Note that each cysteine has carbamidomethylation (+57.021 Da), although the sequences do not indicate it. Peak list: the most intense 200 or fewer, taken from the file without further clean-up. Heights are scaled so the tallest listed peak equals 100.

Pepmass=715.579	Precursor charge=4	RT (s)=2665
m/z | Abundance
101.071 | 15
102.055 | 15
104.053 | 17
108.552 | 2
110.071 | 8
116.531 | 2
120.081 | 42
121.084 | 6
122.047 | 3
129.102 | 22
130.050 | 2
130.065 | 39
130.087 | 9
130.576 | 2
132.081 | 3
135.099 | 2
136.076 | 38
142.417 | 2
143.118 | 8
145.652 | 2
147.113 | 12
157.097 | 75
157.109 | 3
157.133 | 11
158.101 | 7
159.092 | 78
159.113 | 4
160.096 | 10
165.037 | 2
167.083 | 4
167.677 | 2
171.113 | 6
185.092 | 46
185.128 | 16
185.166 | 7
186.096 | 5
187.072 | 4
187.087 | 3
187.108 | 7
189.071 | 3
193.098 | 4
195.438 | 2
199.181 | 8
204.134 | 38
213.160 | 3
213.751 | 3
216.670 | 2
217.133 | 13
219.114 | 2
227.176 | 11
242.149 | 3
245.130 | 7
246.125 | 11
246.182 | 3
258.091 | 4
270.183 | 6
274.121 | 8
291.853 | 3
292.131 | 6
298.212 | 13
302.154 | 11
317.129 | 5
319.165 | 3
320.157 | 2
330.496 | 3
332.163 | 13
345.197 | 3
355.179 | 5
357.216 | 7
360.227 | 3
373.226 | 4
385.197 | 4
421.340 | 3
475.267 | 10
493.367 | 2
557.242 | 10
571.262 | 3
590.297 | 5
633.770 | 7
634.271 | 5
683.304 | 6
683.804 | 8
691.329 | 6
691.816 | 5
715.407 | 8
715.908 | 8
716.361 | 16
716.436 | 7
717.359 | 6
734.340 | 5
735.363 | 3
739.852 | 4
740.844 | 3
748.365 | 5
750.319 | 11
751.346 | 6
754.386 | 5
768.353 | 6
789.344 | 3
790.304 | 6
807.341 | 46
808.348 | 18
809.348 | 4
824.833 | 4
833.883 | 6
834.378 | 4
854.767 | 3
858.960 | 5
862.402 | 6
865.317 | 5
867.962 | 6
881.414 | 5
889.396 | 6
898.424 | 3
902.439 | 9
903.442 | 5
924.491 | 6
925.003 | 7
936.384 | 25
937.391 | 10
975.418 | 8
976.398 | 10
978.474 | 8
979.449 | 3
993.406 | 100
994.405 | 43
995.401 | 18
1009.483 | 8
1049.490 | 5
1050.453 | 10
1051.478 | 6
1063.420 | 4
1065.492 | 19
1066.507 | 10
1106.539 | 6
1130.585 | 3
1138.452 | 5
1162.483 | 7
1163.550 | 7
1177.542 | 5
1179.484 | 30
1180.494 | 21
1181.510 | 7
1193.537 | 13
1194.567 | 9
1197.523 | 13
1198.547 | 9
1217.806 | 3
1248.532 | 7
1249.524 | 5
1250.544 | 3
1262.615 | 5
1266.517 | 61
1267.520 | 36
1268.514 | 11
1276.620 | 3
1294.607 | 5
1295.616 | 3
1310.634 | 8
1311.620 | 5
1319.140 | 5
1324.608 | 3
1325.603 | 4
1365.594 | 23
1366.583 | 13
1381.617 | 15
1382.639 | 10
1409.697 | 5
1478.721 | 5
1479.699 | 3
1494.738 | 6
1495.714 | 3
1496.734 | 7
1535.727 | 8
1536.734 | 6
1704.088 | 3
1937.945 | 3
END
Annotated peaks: 147.11: y1 +K; 204.13: y2 +G; 319.17: y3 +D; 475.27: y4 +R; 159.09: y4^3; 590.30: y5 +D; 750.32: y6 +C; 807.34: y7 +G; 936.38: y8 +E; 993.41: y9 +G; 1179.48: y10 +W; 1266.52: y11 +S; 633.77: y11^2; 1365.59: y12 +V; 683.30: y12^2; 739.85: y13^2 +I; 768.35: y14^2 +G; 833.88: y15^2 +M; 979.45: y17^2 +YQ; 185.09: b2 +SP; 332.16: b3 +F; 902.44: b7; 1065.49: b8 +Y; 1193.54: b9 +Q; 1324.61: b10 +M; 1381.62: b11 +G; 129.10: y1-18; 130.09: y1-17; 187.11: y2-17; 789.34: y7-18; 790.30: y7-17; 976.40: y9-17; 1162.48: y10-17; 1248.53: y11-18; 889.40: y16-17^2; 1198.55: y20-18^2; 167.08: b2-18; 157.10: a2; 143.12: int(GI-28); 171.11: int(GI); 185.17: int(IV-28); 187.07: int(GE); 189.07: int(MG); 213.16: int(IV); 217.13: int(PF-28); 245.13: int(PF); 246.13: int(SW-28); 270.18: int(GIV); 274.12: int(SW); 292.13: int(YQ); 302.15: int(MGI); 317.13: int(QMG); 357.22: int(GIVS); 385.20: int(NNR); 101.07: immonium Q; 102.06: immonium E; 104.05: immonium M; 120.08: immonium F; 136.08: immonium Y; 121.08: immonium F M+1; 158.10: a2 M+1; 186.10: b2 M+1; 634.27: y11^2 M+1; 683.80: y12^2 M+1; 808.35: y7 M+1; 809.35: y7 M+2; 834.38: y15^2 M+1; 903.44: b7 M+1; 937.39: y8 M+1; 994.41: y9 M+1; 995.40: y9 M+2; 1180.49: y10 M+1; 1267.52: y11 M+1; 1268.51: y11 M+2; 1325.60: b10 M+1
Leading candidate: SPFNNRWYQMGIVSWGEGCDRDGK [99%]
Calculated monoisotopic mass: 2858.2653 Da; Protein match: Prothrombin (F2, P00734); Protein positions: 576-599; Observed mass: 2858.287 Da; Stretches of unproven order: S1-P2, N4-W7

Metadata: The material is from Homo sapiens. The proteins were cleaved with trypsin. The data were collected using HCD fragmentation.